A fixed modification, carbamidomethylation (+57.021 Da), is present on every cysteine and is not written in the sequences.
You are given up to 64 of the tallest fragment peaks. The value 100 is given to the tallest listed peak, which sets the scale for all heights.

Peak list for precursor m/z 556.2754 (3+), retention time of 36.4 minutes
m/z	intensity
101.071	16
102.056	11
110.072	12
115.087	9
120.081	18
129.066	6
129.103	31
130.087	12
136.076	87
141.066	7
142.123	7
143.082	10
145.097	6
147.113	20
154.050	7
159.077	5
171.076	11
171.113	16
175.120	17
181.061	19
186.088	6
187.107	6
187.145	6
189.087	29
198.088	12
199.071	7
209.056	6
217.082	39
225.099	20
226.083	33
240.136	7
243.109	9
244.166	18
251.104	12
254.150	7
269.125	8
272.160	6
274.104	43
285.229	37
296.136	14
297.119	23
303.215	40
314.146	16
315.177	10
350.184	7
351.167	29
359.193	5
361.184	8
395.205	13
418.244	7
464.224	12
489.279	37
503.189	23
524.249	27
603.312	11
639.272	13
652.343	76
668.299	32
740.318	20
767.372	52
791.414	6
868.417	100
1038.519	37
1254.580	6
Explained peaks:
a1 101.071
imm. E 102.056
y1-H2O 129.103
y1-NH3 130.087
imm. Y 136.076
y1 147.113
AV internal 171.113
NA internal 186.088
VS internal 187.107
SE-CO internal 189.087
SE-H2O internal 199.071
SE internal 217.082
b2-H2O 225.099
b2-NH3 226.083
b2 243.109
GLT-H2O internal 254.150
GLT internal 272.160
SEG internal 274.104
b3-H2O 296.136
b3-NH3 297.119
y2 303.215
b3 314.146
b4-H2O 395.205
y3 418.244
y4 489.279
y5 652.343
b7-H2O 668.299
y6 767.372
y7 868.417
y9 1038.519
Suggested sequence: QNAVSEGLTDYADRK
Estimated confidence: 0.99
Other contenders: -
Mods: none; Calculated mass: 1665.7958 Da; Error: +5.1 ppm; Intensity explained: 67%; Bonds covered: 10 of 14; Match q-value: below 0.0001; Stretches of unproven order: Q1-N2, V4-E6, G7-L8

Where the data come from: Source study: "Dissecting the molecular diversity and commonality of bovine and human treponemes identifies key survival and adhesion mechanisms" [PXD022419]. Sample conditions: material: cell pellet. The protein sample was treated with trypsin for digestion. Instrument used: Q Exactive.